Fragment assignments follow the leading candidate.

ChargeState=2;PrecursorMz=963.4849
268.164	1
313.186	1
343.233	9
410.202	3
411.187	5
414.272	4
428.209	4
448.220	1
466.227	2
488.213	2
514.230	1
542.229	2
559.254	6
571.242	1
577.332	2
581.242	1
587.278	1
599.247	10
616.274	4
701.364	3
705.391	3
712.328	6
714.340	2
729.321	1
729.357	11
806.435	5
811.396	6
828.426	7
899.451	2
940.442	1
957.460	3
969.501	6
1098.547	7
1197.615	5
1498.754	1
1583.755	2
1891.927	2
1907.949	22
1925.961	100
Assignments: 343.233: y3 | 414.272: y4 | 577.332: y5 | 705.391: y6 | 806.435: y7 | 969.501: y8 | 1098.547: y9 | 1197.615: y10 | 1498.754: y13 | 899.451: y16^2+ | 313.186: b3 | 428.209: b4 | 559.254: b5 | 616.274: b6 | 729.357: b7 | 828.426: b8 | 957.460: b9 | 1583.755: b14 | 410.202: b4-H2O | 411.187: b4-NH3 | 542.229: b5-NH3 | 599.247: b6-NH3 | 712.328: b7-NH3 | 811.396: b8-NH3 | 940.442: b9-NH3 | 701.364: a7 | 1925.961: p | 268.164: internal APV
Best hit: QLADMGLVEYTQYAPVK
Probability correct: 99%
Formula: C87H136N20O27S; Calculated monoisotopic mass: 1924.9605 Da; Error: -2.7 ppm; Matched intensity: 85%; From protein: Transcriptional regulator MntR (Amuc_0246, B2UME0); Position in protein: 47-63; Species: Akkermansia muciniphila; Observed mass: 1924.955 Da

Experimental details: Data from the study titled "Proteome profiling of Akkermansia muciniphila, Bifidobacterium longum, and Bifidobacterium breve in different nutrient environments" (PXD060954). This one is from Akkermansia muciniphila ATCC BAA-835. Recorded for this sample: strain: ATCC BAA-835; treatment: monoculture; medium: BHI base medium; material: cell pellet; time: 24 h. The digesting enzyme was trypsin. Analysis was carried out on timsTOF Pro.